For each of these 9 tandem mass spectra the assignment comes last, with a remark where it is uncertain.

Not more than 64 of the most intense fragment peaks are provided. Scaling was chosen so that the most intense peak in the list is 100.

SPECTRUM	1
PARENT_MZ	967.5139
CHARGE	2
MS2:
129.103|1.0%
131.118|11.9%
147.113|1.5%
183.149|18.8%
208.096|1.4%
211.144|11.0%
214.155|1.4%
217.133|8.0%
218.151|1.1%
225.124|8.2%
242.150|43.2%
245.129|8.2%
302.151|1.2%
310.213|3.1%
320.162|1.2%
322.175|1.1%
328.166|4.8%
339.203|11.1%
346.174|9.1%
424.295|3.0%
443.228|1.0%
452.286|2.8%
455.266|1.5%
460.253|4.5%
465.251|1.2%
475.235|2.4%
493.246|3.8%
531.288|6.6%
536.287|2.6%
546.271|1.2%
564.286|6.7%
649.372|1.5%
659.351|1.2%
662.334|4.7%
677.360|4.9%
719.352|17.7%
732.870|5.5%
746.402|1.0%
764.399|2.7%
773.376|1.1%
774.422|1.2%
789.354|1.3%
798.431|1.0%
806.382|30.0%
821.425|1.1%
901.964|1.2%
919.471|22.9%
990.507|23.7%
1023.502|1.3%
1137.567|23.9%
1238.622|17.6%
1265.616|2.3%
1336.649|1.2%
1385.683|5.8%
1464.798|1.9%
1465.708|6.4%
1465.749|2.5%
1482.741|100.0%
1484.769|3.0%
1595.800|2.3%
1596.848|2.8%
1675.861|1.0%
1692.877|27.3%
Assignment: LQPLPFTFALSGMANQAK (confident)
Modified residues: none
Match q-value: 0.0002
Precursor neutral mass: 1933.013 Da
Peak assignments:
129.10	y1-H2O
147.11	y1
183.15	internal-PL-CO
211.14	internal-PL
214.16	a2
217.13	internal-PF-CO
218.15	y2
225.12	b2-NH3
242.15	b2
245.13	internal-PF
302.15	internal-TFA-H2O
320.16	internal-TFA
322.18	b3-NH3
328.17	internal-PFT-H2O
339.20	b3
346.17	internal-PFT
424.30	a4
443.23	y4-NH3
452.29	b4
455.27	internal-PLPF
460.25	y4
493.25	internal-PFTF
531.29	y5
564.29	internal-PFTFA
662.33	y6
719.35	y7
732.87	y14-H2O 2+
789.35	y8-NH3
806.38	y8
901.96	y17-H2O 2+
919.47	y9
990.51	y10
1137.57	y11
1238.62	y12
1385.68	y13
1465.71	y14-NH3
1482.74	y14
1675.86	y16-NH3
1692.88	y16

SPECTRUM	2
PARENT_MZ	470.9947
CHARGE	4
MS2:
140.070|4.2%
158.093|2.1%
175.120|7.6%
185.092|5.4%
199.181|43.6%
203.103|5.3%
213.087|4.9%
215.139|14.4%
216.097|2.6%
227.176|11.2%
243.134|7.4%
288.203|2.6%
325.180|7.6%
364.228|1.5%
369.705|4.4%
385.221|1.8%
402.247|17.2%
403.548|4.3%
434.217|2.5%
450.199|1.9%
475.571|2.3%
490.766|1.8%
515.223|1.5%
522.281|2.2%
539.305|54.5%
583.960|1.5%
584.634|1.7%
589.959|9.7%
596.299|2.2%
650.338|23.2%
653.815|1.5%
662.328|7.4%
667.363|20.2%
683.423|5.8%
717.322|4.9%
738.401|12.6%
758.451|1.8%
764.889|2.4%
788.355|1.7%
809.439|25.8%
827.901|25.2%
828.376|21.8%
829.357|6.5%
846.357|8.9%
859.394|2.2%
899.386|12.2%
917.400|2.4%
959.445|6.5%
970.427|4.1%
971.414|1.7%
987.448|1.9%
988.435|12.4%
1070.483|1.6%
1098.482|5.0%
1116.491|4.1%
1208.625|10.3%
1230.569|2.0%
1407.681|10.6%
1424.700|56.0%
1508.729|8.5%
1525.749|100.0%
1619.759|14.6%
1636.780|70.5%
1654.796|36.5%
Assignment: LLETTDRQDAAQHNLR (confident)
Modified residues: none
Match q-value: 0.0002
Precursor neutral mass: 1879.950 Da
Peak assignments:
158.09	y1-NH3
175.12	y1
185.09	internal-TT-H2O
199.18	a2
203.10	internal-TT
215.14	internal-LE-CO
227.18	b2
243.13	internal-LE
288.20	y2
369.71	y6 2+
385.22	y3-NH3
402.25	y3
403.55	y10 3+
475.57	y12 3+
515.22	internal-DRQD
522.28	y4-NH3
539.31	y4
589.96	y15 3+
596.30	y10-NH3 2+
650.34	y5-NH3
653.82	y11-NH3 2+
662.33	y11 2+
667.36	y5
738.40	y6
809.44	y7
827.90	y14 2+
1208.63	y10
1407.68	y12-NH3
1424.70	y12
1508.73	y13-NH3
1525.75	y13
1636.78	y14-H2O
1654.80	y14

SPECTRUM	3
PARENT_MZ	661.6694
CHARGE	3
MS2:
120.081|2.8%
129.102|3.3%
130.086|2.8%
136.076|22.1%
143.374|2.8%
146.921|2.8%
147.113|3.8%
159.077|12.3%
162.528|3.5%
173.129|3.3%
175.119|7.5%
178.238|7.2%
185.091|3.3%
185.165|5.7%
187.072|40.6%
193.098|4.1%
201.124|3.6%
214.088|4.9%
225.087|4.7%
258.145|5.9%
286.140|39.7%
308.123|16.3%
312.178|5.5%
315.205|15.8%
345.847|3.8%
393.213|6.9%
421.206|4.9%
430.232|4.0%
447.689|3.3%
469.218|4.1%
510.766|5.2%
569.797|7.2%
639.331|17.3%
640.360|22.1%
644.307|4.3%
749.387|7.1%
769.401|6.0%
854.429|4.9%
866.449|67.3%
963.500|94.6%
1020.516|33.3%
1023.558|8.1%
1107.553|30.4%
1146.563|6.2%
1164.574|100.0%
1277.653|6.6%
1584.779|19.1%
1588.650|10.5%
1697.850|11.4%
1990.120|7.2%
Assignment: GEVLSGYIGSGPPEGTGIHR (confident)
Modified residues: none
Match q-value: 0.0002
Precursor neutral mass: 1981.986 Da
Peak assignments:
136.08	Imm-Y
159.08	a2
173.13	internal-LS-CO
175.12	y1
187.07	b2
201.12	internal-LS
258.15	a3
286.14	b3
308.12	internal-SGY
312.18	y2
421.21	internal-LSGY
510.77	y10 2+
639.33	y13 2+
640.36	y6
749.39	y15 2+
769.40	y7
866.45	y8
963.50	y9
1020.52	b11
1107.55	y11
1146.56	y12-H2O
1164.57	y12
1277.65	y13
1584.78	y16
1697.85	y17

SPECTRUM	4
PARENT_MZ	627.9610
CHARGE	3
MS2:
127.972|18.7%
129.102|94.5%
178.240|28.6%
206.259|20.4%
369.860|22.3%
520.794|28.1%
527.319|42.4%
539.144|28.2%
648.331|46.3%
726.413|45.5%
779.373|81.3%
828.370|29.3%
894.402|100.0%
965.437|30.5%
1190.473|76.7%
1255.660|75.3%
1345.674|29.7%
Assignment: KVEAVM[Oxidation]ENADMSEREK (fairly confident)
Modified residues: oxidation on M6
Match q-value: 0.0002
Precursor neutral mass: 1880.861 Da
Peak assignments:
129.10	y1-H2O
527.32	b5
648.33	y5
779.37	y6
894.40	y7
965.44	y8

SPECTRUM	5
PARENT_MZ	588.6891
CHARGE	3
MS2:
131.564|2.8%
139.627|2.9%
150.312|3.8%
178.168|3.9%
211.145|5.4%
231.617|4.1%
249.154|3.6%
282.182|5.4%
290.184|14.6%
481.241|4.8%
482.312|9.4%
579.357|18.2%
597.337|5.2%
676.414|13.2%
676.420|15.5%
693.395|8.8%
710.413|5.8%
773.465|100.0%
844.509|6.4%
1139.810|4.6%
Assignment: QLANAVLPLAPPPPLPR (fairly confident)
Modified residues: none
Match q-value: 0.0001
Source protein: E3 ubiquitin-protein ligase (LOC113498820, A0A7E5W2M6)
Position in protein: 1398-1414
Precursor neutral mass: 1763.045 Da
Peak assignments:
211.15	internal-LP
282.18	internal-PLA
290.18	y5 2+
481.24	b5-NH3
482.31	y4
579.36	y5
597.34	b6
676.41	y6
693.40	b7-NH3
710.41	b7
773.47	y7
844.51	y8

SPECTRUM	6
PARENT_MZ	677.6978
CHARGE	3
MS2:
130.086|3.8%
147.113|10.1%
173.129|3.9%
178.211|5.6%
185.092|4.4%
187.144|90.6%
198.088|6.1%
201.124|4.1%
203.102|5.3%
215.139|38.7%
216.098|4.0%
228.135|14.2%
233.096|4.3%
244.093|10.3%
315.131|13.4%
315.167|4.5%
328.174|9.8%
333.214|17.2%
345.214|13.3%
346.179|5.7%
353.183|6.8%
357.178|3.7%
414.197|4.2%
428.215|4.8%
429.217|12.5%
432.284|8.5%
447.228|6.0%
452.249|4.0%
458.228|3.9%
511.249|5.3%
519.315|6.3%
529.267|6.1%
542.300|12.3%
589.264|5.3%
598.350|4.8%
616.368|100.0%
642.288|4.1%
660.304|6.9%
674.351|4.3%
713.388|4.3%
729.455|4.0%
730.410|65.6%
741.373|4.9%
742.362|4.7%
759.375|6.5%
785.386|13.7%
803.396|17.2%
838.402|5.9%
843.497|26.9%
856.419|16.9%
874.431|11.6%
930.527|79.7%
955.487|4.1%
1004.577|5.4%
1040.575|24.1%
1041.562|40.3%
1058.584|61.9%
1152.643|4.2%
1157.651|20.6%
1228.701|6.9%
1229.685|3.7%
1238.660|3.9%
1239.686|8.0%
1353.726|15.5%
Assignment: TIMTINEAVQSLNPSVSVK (confident)
Modified residues: none
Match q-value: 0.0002
Precursor neutral mass: 2030.072 Da
Peak assignments:
130.09	y1-NH3
147.11	y1
173.13	internal-SL-CO
185.09	internal-PS
187.14	a2
198.09	internal-QS-H2O
201.12	internal-SL
215.14	b2
216.10	internal-QS
228.14	internal-IN
233.10	internal-MT
244.09	internal-NE
315.13	internal-NEA
315.17	internal-VQS
328.17	b3-H2O
333.21	y3
346.18	b3
357.18	internal-INE
414.20	internal-NEAV
428.22	internal-INEA
429.22	b4-H2O
432.28	y4
447.23	b4
458.23	internal-TINE
519.32	y5
542.30	b5-H2O
598.35	y6-H2O
616.37	y6
674.35	b6
713.39	y7-NH3
730.41	y7
785.39	b7-H2O
803.40	b7
843.50	y8
856.42	b8-H2O
874.43	b8
930.53	y9
955.49	b9-H2O
1040.58	y10-H2O
1041.56	y10-NH3
1058.58	y10
1157.65	y11
1228.70	y12

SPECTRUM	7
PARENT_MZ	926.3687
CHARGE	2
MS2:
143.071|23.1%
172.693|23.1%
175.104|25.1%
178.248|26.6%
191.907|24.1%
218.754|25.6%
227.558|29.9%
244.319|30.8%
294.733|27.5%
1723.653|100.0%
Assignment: KEVDDFDGM[Oxidation]DFEEIM[Oxidation] (tentative)
Precursor neutral mass: 1850.723 Da
Peak assignments:
1723.65	y14

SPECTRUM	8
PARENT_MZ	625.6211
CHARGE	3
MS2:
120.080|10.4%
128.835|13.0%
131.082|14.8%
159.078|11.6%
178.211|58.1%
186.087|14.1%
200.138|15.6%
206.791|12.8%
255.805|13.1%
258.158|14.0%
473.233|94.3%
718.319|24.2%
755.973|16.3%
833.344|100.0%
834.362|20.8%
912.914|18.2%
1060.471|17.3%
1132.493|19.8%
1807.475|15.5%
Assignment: SANWWVANIDMNPNDK (fairly confident)
Modified residues: none
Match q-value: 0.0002
Source protein: Dihydropteridine reductase (LOC113505357, A0A7E5WUH9)
Position in protein: 25-40
Precursor neutral mass: 1873.841 Da
Peak assignments:
131.08	a2
159.08	b2
186.09	internal-AN
473.23	y4
718.32	y6
833.34	y7
1060.47	y9

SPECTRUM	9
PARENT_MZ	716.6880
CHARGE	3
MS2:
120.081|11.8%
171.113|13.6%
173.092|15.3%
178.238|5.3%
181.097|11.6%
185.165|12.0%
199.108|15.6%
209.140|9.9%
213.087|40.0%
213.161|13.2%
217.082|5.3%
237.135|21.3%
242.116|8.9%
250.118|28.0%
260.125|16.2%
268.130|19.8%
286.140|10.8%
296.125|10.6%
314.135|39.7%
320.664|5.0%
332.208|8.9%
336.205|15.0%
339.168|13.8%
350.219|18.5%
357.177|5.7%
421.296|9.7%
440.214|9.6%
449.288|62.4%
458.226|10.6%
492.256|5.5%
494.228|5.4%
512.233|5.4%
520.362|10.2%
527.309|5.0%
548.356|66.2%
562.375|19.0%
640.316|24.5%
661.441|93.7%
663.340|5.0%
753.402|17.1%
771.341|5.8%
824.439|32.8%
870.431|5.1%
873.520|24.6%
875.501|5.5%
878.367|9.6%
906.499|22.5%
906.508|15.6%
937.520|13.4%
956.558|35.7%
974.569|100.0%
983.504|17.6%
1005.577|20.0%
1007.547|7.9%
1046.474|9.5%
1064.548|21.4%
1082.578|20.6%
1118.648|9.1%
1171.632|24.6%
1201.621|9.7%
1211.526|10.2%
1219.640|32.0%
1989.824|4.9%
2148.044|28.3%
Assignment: SREAMESSVSFLALHEQAR (fairly confident)
Modified residues: none
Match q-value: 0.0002
Precursor neutral mass: 2147.042 Da
Peak assignments:
120.08	Imm-F
320.66	y5 2+
640.32	y5
753.40	y6
824.44	y7
878.37	b8
937.52	y8
1171.63	y10
1211.53	b11
2148.04	p

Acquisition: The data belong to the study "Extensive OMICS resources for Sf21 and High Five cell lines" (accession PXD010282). Species listed for the study: Spodoptera frugiperda and Trichoplusia ni. Proteogenomic resource study building genome assemblies and gene predictions for the insect cell lines Sf21 (Spodoptera frugiperda) and High Five (Trichoplusia ni). Deep proteomes of each cell line were acquired to validate predicted genes; there is no experimental treatment. Digested with trypsin. Note that fragments of known charge are reported as if singly charged.